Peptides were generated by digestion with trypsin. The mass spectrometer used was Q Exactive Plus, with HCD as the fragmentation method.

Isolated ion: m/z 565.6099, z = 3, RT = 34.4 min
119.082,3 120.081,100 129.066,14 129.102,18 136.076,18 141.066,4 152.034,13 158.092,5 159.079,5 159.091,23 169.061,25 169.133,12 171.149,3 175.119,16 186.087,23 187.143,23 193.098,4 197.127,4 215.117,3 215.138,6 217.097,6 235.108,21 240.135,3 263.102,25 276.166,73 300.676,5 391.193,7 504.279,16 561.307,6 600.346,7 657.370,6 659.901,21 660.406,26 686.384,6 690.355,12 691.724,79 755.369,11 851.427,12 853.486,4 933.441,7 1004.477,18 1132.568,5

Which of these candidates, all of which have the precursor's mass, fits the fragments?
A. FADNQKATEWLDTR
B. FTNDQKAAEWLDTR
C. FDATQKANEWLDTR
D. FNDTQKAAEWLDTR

Choose C, FDATQKANEWLDTR.

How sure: 99%
Explained peaks: imm F at 120.081, y1-NH3 at 158.092, imm W at 159.091, y1 at 175.119, int. AN at 186.087, a2 at 235.108, b2 at 263.102, y2 at 276.166, y3 at 391.193, y4 at 504.279, y5 at 690.355, y7 at 933.441, y8 at 1004.477, y9 at 1132.568